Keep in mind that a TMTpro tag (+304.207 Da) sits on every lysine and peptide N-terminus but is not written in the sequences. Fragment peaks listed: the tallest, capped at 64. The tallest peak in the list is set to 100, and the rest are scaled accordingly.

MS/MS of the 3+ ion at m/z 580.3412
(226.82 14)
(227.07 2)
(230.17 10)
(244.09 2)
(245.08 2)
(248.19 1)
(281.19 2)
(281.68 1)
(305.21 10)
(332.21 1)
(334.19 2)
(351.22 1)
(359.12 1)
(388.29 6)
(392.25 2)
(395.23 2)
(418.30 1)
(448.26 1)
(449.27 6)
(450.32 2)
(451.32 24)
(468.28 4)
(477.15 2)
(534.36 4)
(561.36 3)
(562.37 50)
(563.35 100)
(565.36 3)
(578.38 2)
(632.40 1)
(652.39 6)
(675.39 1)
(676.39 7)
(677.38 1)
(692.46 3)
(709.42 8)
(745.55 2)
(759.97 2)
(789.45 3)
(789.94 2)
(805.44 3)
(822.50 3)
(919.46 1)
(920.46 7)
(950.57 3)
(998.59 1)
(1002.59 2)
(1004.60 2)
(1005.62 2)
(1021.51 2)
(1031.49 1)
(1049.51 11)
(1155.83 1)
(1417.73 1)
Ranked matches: {"YLQLQHSNK": "99%"}
PTMs: only the fixed ones | Intensity explained: 49% | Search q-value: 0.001 | Species: Bdellovibrio bacteriovorus | Residues whose order the peaks leave open: L2-Q3
Fragment annotation: b_2-H2O 563.35 | y_1 451.32 | whole tag 305.21 | b_3 709.42 | y_3 652.39 | b_1 468.28 | b_4 822.50 | y_4 789.45 | y_2 565.36 | b_5 950.57 | y_4^2+ 395.23

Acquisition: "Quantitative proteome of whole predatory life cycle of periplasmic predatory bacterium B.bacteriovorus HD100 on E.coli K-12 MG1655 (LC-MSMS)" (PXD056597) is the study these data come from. The biological material was derived from Bdellovibrio bacteriovorus HD100. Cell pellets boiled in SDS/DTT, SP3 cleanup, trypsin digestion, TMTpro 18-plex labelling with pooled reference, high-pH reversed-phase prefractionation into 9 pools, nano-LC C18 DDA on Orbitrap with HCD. The sample: strain: HD100 and K-12 MG1655; material: cell pellet; genotype: wild type; medium: Ca/HEPES buffer. Peptides were produced with trypsin as the protease. Acquisition was done on Orbitrap Fusion Lumos.